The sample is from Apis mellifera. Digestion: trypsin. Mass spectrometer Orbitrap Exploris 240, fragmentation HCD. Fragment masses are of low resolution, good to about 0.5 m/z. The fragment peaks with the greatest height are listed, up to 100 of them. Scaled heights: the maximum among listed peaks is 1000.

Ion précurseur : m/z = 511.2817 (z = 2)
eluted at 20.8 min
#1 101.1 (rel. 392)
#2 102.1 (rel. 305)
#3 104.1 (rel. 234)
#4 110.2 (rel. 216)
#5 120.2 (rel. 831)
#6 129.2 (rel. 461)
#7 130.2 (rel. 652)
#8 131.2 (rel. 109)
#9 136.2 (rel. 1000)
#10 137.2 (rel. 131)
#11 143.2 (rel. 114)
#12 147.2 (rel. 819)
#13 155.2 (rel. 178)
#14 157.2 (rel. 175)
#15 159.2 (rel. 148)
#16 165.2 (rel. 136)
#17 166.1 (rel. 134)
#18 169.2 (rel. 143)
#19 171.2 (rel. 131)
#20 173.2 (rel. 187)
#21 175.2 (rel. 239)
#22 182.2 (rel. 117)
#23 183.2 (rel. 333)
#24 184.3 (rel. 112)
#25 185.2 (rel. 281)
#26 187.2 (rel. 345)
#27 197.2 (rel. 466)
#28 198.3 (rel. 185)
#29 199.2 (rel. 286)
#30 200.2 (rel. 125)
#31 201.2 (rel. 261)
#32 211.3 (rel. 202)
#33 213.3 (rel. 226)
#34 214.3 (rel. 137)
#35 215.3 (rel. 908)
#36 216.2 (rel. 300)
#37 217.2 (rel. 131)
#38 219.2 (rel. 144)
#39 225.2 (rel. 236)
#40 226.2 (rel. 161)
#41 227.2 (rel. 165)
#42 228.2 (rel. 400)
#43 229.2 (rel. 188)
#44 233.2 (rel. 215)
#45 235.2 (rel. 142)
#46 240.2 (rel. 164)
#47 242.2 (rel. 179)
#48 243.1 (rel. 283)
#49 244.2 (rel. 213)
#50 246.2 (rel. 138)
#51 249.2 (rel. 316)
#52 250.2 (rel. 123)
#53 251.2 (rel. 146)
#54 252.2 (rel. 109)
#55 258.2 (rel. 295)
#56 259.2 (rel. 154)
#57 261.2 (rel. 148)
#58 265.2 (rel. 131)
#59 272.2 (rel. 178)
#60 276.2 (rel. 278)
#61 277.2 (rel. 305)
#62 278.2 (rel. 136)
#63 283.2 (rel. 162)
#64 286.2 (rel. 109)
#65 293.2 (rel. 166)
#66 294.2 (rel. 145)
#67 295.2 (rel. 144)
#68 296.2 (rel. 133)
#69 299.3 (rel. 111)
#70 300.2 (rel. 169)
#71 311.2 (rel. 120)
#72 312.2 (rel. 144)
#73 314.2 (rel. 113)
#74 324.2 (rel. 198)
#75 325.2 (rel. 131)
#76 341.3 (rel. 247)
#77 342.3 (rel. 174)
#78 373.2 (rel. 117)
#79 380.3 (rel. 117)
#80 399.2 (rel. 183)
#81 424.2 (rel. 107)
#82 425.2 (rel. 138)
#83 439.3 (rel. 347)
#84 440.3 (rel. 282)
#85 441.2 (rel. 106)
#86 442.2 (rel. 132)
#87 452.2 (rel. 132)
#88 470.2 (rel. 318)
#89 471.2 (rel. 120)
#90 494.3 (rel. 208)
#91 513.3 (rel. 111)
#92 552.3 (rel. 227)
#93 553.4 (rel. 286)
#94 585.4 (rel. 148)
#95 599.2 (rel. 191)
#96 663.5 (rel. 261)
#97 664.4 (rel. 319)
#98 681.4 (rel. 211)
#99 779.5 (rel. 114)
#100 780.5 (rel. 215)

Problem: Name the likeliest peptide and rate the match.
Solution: ELVQLYEK
Match confidence: almost certain
Could also be: none

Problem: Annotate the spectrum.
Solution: 147.2: y1 +K; 276.2: y2 +E; 439.3: y3 +Y; 552.3: y4 +L; 779.5: y6 +VQ; 243.1: b2 +EL; 342.3: b3 +V; 470.2: b4 +Q; 129.2: y1-H2O; 258.2: y2-H2O; 225.2: b2-H2O; 324.2: b3-H2O; 215.3: a2; 314.2: a3; 136.2: Y immonium; 471.2: b4 isotope

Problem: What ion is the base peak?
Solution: m/z 136.2 is identified as Y immonium, representing the immonium ion of tyrosine.

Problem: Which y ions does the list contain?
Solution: y1, y2, y3, y4 and y6.

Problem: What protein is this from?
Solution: Glutathione peroxidase (726269, A0A7M7L1N9), residues 87 to 94.

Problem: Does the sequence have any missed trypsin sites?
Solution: No missed cleavages.